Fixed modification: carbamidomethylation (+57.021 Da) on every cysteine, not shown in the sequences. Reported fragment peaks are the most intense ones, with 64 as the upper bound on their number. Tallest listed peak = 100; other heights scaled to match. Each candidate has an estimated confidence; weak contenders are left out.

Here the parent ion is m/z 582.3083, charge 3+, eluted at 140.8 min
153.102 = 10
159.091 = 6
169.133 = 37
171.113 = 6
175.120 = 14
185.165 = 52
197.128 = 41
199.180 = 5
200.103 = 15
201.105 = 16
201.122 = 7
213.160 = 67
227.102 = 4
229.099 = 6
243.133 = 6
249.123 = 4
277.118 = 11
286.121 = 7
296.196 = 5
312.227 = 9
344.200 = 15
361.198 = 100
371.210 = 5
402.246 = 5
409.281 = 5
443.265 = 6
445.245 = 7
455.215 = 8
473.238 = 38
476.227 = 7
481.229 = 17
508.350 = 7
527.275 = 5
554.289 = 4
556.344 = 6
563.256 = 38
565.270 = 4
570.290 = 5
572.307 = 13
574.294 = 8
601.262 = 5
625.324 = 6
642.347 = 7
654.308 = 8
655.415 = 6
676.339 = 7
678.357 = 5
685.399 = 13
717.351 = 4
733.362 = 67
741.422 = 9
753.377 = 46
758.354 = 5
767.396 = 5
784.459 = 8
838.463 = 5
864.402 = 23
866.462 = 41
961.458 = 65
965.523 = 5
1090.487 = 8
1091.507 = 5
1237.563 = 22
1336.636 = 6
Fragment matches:
* 175.120 = y1
* 361.198 = y2
* 476.227 = y3
* 563.256 = y4
* 676.339 = y5
* 733.362 = y6
* 864.402 = y7
* 961.458 = y8
* 481.229 = y8 2+
* 1090.487 = y9
* 1237.563 = y10
* 1336.636 = y11
* 717.351 = y12 2+
* 213.160 = b2
* 312.227 = b3
* 409.281 = b4
* 508.350 = b5
* 655.415 = b6
* 784.459 = b7
* 185.165 = a2
* 169.133 = internal VP-CO
* 171.113 = internal GI
* 197.128 = internal VP
* 201.105 = internal PM-CO
* 201.122 = internal IS
* 227.102 = internal EP
* 229.099 = internal PM
* 249.123 = internal FE-CO
* 277.118 = internal FE
* 286.121 = internal PMG
* 296.196 = internal VPV
* 443.265 = internal VPVF
* 473.238 = internal PVFE
* 570.290 = internal PVFEP
* 601.262 = internal PMGISD
* 159.091 = immonium W
Proposed peptide: VLVPVFEPMGISDWR
Estimated confidence: 99%
Modifications: none
Monoisotopic mass: 1743.9018 Da
Mass error: +0.7 ppm
Explained intensity: 73%
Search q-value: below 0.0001
From protein: Ferrous iron transport protein B (feoB, O67296)
Organism: Aquifex aeolicus

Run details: Origin (species): Aquifex aeolicus. Sample conditions: strain: VF5; material: cells; medium: SME mineral medium with thiosulfate under H2/CO2; time: late exponential phase; extract: total protein extract (5% SDS), S-Trap digestion. Protease for the digest: trypsin. These are HCD spectra acquired on Q Exactive.